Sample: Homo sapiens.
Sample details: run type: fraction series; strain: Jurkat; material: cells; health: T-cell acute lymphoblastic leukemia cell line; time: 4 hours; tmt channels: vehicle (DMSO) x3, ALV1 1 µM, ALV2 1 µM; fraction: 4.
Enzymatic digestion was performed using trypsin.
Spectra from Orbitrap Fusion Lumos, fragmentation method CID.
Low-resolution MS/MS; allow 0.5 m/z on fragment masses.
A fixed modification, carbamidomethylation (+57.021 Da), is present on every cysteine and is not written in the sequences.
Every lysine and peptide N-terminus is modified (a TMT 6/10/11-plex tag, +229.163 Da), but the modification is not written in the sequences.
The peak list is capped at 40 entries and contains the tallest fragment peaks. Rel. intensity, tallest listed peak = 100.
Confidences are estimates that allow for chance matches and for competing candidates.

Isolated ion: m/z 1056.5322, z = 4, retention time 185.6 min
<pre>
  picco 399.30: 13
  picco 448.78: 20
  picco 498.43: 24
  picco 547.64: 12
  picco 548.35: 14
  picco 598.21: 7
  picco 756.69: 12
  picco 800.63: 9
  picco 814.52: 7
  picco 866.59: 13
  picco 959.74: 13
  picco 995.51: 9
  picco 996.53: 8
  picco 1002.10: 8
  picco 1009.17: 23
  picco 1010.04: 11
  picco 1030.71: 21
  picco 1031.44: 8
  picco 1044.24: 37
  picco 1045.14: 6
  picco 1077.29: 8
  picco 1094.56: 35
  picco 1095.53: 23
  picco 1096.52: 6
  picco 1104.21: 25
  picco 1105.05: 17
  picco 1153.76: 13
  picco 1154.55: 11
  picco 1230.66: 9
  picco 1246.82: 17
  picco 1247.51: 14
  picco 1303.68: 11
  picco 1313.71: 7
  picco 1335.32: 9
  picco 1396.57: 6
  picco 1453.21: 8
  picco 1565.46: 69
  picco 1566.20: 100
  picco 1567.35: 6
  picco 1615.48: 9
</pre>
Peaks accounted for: {"y10^2+": 756.69, "y15^2+": 1002.10, "y16^2+": 1030.71, "y17^2+": 1104.21, "y18^2+": 1153.76, "y19^2+": 1246.82, "y26^2+": 1565.46, "y26^3+": 1044.24, "b3": 598.21, "b5^2+": 399.30, "b6^2+": 448.78, "b7": 995.51, "b7^2+": 498.43, "b8": 1094.56, "b8^2+": 547.64, "b15^2+": 866.59, "b16^2+": 959.74, "b17^2+": 1009.17, "b8 13C": 1095.53}
Shortlist:
1. CAHQAVVVPQGGGQLWVFGGEFASPNGEQFYHYK (prob. 90%)
Theoretical neutral mass: 4222.0889 Da
Precursor error: +2.6 ppm
Backbone bonds with an ion: 11 of 33
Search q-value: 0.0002
Species: Homo sapiens
Measured neutral mass: 4222.100 Da